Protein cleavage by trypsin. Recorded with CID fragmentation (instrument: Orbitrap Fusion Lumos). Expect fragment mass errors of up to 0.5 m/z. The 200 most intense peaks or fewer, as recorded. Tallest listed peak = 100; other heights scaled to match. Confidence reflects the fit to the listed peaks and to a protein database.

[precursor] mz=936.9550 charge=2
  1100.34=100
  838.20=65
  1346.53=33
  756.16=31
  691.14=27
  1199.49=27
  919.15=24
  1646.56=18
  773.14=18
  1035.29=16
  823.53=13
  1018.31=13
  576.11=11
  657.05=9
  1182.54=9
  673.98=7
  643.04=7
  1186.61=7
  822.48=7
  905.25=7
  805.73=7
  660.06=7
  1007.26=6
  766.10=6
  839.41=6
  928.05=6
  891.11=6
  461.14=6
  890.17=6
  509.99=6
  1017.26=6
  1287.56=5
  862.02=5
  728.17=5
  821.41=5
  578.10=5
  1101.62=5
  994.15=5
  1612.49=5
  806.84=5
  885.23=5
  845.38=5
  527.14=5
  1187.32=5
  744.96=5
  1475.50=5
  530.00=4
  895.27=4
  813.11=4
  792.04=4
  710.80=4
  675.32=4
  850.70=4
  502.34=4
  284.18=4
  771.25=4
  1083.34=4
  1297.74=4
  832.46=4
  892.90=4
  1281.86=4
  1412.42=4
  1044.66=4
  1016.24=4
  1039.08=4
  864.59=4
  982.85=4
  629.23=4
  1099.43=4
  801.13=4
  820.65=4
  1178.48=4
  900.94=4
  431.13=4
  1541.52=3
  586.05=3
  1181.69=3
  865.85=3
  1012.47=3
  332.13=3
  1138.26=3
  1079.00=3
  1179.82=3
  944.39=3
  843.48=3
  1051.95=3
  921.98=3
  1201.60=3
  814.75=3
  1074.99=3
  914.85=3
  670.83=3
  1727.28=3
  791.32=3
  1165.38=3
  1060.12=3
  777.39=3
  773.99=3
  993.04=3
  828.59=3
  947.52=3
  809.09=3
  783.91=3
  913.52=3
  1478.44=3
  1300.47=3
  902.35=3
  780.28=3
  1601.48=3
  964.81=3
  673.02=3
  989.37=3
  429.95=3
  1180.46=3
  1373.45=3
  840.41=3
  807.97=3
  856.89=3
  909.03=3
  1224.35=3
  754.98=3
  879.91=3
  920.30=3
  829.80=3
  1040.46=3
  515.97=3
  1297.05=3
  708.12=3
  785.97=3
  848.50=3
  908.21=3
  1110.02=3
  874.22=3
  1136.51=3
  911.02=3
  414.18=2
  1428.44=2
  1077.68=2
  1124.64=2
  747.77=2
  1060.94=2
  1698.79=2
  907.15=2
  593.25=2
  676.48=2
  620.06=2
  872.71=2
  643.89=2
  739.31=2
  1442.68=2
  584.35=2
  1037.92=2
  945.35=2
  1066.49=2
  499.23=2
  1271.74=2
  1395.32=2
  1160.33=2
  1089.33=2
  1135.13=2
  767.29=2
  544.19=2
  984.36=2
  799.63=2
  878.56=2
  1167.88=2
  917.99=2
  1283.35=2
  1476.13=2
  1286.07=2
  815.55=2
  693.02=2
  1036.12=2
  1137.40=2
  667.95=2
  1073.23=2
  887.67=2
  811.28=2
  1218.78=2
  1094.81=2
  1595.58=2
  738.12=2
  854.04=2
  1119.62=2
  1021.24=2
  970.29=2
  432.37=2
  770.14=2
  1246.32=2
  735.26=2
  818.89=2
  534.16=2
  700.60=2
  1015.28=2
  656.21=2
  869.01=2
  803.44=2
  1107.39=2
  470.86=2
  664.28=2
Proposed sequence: IIGNEFVYVFDDEANK (secure)
Formula: C86H125N19O28
Intensity explained: 44%
Order not shown by the fragments: G3-N4, Y8-V9, A14-K16
Peak identities:
* 332.13 = y(3)+
* 461.14 = y(4)+
* 576.11 = y(5)+
* 691.14 = y(6)+
* 838.20 = y(7)+
* 1100.34 = y(9)+
* 1199.49 = y(10)+
* 1346.53 = y(11)+
* 1475.50 = y(12)+
* 1646.56 = y(14)+
* 823.53 = y(14)++
* 527.14 = b(5)+
* 773.14 = b(7)+
* 1035.29 = b(9)+
* 1182.54 = b(10)+
* 1541.52 = b(13)+
* 1083.34 = y(9)-NH3+
* 656.21 = b(6)-H2O+
* 657.05 = b(6)-NH3+
* 756.16 = b(7)-NH3+
* 1018.31 = b(9)-NH3+
* 1595.58 = b(14)-NH3+
* 919.15 = y(8)-H2O+ or b(8)-NH3+
* 773.99 = b(7)+ isotope
* 1036.12 = b(9)+ isotope